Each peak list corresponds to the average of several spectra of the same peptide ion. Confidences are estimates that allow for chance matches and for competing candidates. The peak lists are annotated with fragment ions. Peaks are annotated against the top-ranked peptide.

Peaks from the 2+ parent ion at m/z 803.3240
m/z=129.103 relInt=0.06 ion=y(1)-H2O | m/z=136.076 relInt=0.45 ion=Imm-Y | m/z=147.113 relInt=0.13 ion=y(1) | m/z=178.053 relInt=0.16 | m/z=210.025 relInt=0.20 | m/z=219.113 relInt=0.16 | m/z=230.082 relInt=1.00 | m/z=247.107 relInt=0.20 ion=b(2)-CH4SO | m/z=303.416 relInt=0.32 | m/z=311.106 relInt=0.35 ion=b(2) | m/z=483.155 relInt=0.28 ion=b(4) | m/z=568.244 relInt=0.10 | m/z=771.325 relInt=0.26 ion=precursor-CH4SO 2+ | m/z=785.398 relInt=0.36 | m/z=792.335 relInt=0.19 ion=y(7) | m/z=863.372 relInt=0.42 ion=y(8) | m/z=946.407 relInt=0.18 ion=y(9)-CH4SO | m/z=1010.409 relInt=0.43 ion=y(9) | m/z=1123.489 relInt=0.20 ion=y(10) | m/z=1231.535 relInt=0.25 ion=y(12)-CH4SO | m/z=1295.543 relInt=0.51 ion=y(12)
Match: YM[+15.9949]GDIM[+15.9949]ADDENTAK - 90%
Modified residues: oxidation on M2 and oxidation on M6
Molecular formula: C64H100N16O28S2
Monoisotopic mass: 1604.6334 Da
Intensity explained: 63%
Backbone bonds with an ion: 6 of 13

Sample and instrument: Sample origin: Escherichia coli. Ions fragmented via HCD.